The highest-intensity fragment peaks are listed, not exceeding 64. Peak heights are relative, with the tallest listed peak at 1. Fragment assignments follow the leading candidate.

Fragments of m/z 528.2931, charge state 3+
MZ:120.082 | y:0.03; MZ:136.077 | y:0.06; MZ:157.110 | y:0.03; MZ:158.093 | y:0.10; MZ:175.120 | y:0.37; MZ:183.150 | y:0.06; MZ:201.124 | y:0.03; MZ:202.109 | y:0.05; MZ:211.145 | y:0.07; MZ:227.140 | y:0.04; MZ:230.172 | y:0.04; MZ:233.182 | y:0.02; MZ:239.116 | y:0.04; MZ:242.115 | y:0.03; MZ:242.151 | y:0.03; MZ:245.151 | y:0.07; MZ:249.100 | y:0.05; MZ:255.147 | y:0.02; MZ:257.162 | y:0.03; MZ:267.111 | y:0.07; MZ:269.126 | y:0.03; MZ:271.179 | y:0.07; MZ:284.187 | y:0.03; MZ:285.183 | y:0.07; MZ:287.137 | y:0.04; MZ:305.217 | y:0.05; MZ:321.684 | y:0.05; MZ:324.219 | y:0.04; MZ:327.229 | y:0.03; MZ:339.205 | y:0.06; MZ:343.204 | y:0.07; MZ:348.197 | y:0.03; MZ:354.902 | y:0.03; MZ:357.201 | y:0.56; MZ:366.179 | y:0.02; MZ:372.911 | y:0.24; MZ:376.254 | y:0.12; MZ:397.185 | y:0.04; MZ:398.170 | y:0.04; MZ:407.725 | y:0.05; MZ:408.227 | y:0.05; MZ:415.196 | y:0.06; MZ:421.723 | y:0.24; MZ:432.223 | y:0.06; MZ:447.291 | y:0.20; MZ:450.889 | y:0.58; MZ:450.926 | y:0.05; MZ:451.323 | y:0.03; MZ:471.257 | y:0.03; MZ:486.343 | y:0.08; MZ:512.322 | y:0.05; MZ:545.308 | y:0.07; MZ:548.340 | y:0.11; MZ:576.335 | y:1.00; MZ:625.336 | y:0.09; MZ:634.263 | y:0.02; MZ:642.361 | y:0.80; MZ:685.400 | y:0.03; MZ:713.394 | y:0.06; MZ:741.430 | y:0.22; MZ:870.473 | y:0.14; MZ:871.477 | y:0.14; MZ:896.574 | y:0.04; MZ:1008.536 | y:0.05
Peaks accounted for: 157.110: y1-H2O, 158.093: y1-NH3, 175.120: y1, 183.150: internal PL-CO, 211.145: internal PL, 239.116: internal EH-CO, 242.151: internal LQ, 249.100: internal EH-H2O, 267.111: internal EH, 287.137: y2-NH3, 305.217: cleaved tag, 321.684: y5++, 339.205: internal PLQ, 348.197: b4-H2O++, 357.201: b4++, 366.179: internal HEV, 376.254: b1, 415.196: y3-NH3, 421.723: b5++, 432.223: y3, 447.291: b2, 471.257: b6++, 545.308: y4, 548.340: a3, 576.335: b3, 625.336: y5-NH3, 642.361: y5, 685.400: a4, 713.394: b4, 741.430: y6, 870.473: y7, 871.477: y7 isotope
Rank 1: [TMTpro]-AAEHEVPLQER 99%
Modified residues: a TMTpro tag on the N-terminus | Chemical formula: C62[13C]7H112N18[15N]2O22 | Theoretical neutral mass: 1581.8436 Da | Precursor error: +8.8 ppm | Bond coverage: 9 of 10 | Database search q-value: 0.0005 | Precursor neutral mass: 1581.857 Da | Residues whose order the peaks leave open: Q9-E10

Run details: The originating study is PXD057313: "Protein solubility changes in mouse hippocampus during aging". The sample was sourced from Mus musculus. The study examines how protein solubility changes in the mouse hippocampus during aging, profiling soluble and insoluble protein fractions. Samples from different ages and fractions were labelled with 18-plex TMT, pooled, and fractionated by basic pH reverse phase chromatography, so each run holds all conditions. Sample conditions: run type: fraction series; material: hippocampus; fraction: 15. The digesting enzyme was trypsin. MS/MS on Orbitrap Exploris 480, fragmentation by HCD.